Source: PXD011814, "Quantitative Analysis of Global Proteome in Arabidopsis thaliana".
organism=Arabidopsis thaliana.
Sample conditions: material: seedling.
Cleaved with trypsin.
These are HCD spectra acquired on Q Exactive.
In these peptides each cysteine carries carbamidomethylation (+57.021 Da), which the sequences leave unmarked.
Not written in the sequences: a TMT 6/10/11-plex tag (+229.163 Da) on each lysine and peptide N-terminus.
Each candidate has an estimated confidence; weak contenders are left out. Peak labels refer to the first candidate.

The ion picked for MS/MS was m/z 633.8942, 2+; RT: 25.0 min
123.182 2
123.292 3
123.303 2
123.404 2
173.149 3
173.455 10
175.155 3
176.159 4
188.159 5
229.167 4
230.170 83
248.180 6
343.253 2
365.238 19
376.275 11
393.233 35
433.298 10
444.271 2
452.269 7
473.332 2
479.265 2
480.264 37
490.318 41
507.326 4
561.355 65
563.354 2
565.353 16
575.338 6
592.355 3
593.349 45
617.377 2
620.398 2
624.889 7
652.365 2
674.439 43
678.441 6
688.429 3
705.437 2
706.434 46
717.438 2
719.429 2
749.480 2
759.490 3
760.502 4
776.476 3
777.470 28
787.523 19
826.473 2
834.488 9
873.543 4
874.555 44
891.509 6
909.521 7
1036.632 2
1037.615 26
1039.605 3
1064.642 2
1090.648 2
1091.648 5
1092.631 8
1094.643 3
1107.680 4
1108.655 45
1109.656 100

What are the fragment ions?
intact tag at 230.170; y4+ at 561.355; b4+ at 706.434; b3+ at 593.349; y7+ at 874.555; y5+ at 674.439; y3+ at 490.318; b2+ at 480.264; b1+ at 393.233; b5+ at 777.470; y6+ at 787.523; a1+ at 365.238; a3+ at 565.353; y1+ at 376.275; y2+ at 433.298; b6+ at 834.488; a2+ at 452.269; p-H2O++ at 624.889; a4+ at 678.441; b3-H2O+ at 575.338; b7+ at 891.509

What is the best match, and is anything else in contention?
YSLLAGGK
Estimated confidence: 99%

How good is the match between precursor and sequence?
The calculated m/z is 633.8947, so the error is -0.8 ppm.

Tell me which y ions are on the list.
y1, y2, y3, y4, y5, y6 and y7.

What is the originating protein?
Heterodimeric geranylgeranyl pyrophosphate synthase large subunit 1, chloroplastic (GGPPS1, P34802), residues 109 to 116; it is shared, with other genes numbering 21.

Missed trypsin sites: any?
None present.